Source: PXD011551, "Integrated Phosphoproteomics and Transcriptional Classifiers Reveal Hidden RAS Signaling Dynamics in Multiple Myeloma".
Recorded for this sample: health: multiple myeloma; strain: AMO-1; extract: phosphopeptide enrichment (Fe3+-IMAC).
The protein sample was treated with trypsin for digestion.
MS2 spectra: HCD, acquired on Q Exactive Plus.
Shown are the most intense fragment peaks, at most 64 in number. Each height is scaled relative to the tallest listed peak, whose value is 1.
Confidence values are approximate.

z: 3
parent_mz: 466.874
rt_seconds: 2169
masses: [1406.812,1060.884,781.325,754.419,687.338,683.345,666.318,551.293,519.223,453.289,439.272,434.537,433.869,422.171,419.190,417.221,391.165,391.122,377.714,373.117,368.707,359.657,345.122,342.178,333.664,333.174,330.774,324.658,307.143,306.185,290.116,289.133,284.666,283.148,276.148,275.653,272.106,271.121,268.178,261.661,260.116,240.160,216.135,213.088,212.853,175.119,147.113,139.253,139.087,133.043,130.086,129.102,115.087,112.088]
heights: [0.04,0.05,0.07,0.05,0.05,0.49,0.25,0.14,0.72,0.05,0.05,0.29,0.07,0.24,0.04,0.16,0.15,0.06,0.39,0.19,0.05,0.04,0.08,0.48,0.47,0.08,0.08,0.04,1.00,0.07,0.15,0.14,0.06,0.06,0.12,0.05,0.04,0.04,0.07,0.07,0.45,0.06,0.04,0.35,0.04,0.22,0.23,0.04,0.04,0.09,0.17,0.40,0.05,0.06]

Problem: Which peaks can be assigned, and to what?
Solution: 147.113 (y1), 307.143 (y2), 422.171 (y3), 519.223 (y4), 260.116 (y4^2), 781.325 (b6), 391.165 (b6^2), 129.102 (y1-H2O), 130.086 (y1-NH3), 289.133 (y2-H2O), 290.116 (y2-NH3), 268.178 (b2-NH3), 453.289 (b4-H3PO4), 284.666 (b5-H3PO4^2), 683.345 (b6-H3PO4), 342.178 (b6-H3PO4^2), 213.088 (internal PD), 373.117 (internal PDC(+57.02)), 112.088 (imm. R-NH3), 133.043 (imm. C(cam))

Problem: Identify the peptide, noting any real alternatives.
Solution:
#1 KRVS(+79.97)DDVPDC(+57.02)K (0.99)

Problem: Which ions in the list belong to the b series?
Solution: b6.

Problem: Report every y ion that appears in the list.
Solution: y1, y2, y3 and y4.

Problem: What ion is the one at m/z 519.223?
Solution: Peak m/z 519.223 -> y4: the last 4 residues (PDCK), charge 1+.